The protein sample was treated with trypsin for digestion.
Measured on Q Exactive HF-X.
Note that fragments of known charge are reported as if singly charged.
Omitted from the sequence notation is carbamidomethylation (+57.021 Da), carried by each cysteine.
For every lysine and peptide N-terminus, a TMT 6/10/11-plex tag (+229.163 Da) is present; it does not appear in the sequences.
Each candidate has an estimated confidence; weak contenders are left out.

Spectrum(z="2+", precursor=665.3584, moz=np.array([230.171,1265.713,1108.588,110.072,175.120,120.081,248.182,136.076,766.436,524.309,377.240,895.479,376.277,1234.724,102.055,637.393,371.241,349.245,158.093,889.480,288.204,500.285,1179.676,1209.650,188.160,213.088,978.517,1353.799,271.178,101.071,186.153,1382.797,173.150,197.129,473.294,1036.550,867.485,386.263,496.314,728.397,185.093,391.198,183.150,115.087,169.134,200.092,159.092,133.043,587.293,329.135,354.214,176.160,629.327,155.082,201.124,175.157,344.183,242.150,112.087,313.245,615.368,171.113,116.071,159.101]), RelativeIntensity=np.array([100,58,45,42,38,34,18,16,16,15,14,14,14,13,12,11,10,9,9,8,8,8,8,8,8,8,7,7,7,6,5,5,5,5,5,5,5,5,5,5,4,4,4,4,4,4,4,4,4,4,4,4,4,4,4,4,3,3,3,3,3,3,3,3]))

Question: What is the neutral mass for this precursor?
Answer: The expression (m/z − 1.00728) × 2 evaluates to 1328.702 Da.

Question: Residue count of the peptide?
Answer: 8 residues in total.

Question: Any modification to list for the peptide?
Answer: Yes - oxidation on M6.

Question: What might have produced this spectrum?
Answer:
* FFIEEM(ox)IR	99%

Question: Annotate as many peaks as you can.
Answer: [(230.171, "whole tag"), (175.120, "y1"), (120.081, "immonium F"), (766.436, "b4"), (524.309, "b2"), (377.240, "b1"), (895.479, "b5"), (102.055, "immonium E"), (637.393, "b3"), (371.241, "y3-CH4SO"), (349.245, "a1"), (158.093, "y1-NH3"), (889.480, "y7-CH4SO"), (288.204, "y2"), (500.285, "y4-CH4SO"), (978.517, "b6-CH4SO"), (271.178, "y2-NH3"), (867.485, "a5"), (496.314, "a2"), (629.327, "y5-CH4SO"), (112.087, "immonium R-NH3")]

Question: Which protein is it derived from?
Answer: UDP-glucose 4-epimerase (GALE, Q14376), residues 162 to 169.